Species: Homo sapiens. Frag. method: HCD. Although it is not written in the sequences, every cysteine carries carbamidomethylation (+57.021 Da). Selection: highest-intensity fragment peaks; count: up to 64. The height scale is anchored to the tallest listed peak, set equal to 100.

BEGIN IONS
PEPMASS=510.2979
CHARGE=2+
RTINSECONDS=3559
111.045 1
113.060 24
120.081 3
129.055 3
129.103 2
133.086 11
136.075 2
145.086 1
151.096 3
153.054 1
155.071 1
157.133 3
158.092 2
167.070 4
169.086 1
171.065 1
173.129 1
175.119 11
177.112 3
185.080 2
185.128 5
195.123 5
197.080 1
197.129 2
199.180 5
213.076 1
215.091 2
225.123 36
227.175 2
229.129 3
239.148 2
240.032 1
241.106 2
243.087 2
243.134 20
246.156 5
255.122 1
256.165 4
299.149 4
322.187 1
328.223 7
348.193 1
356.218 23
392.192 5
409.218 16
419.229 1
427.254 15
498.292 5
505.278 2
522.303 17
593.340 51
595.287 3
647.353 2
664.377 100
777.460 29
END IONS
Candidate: (+42.01)-SIIAALYAR
Conf.: 99%
Elemental formula: C47H78N12O13
Theoretical neutral mass: 1018.5811 Da
Bonds covered: 7 of 8
Protein: Menin (MEN1, O00255)
Residues: 84-92
Protein's organism: Homo sapiens
Precursor neutral mass: 1018.581 Da
Residues the ladder does not order: S1-I2
Labelled peaks: [(136.075, "Imm-Y"), (157.133, "internal-IA-28"), (158.092, "y1-17"), (175.119, "y1"), (185.128, "internal-IA"), (199.180, "internal-II-28"), (225.123, "b2-18"), (227.175, "internal-II"), (229.129, "y2-17"), (243.134, "b2"), (246.156, "y2"), (256.165, "internal-IAA"), (328.223, "a3"), (348.193, "internal-ALY"), (356.218, "b3"), (392.192, "y3-17"), (409.218, "y3"), (419.229, "internal-AALY"), (427.254, "b4"), (498.292, "b5"), (505.278, "y4-17"), (522.303, "y4"), (593.340, "y5"), (647.353, "y6-17"), (664.377, "y6"), (777.460, "y7")]